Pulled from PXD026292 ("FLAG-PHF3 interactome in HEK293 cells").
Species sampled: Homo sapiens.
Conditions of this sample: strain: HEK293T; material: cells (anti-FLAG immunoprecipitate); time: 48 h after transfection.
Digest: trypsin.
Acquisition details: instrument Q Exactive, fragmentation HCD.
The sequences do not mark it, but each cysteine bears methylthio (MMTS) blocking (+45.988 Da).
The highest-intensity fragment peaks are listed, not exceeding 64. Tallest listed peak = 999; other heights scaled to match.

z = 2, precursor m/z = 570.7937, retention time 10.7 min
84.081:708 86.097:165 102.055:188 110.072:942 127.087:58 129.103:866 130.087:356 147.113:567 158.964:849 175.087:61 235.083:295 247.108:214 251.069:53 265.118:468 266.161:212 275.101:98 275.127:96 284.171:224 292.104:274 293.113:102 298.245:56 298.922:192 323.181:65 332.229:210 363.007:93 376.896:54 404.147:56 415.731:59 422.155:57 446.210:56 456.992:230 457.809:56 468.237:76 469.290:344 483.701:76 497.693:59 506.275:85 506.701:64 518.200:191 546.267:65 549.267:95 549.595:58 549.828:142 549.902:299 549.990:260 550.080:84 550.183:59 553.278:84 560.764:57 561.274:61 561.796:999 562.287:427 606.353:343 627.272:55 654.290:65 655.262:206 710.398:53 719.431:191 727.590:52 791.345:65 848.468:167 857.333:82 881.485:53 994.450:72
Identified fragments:
84.081: K-NH3 immonium
86.097: L/I immonium
102.055: a1
110.072: H immonium
129.103: y1-H2O
130.087: y1-NH3
147.113: y1
265.118: a2
275.101: b2-H2O
275.127: HH internal
293.113: b2
323.181: HGK internal
332.229: y3
404.147: b3-H2O
415.731: y7-H2O^2
422.155: b3
469.290: y4
506.275: y8^2
561.796: precursor-H2O^2
562.287: precursor-NH3^2
606.353: y5
654.290: b5-H2O
719.431: y6
791.345: b6-H2O
848.468: y7
Leading candidate: EYEIHHGKK
ID confidence: confident
Modifications: none; Molecular formula: C51H77N15O15; Error: +0.4 ppm; Matched intensity: 59%; Bonds covered: 7 of 8; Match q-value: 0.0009; Source protein: DnaJ homolog subfamily C member 10 (DNAJC10, Q8IXB1); Species: Homo sapiens; Precursor neutral mass: 1139.573 Da; Order not fixed by the main ion series: G7-K8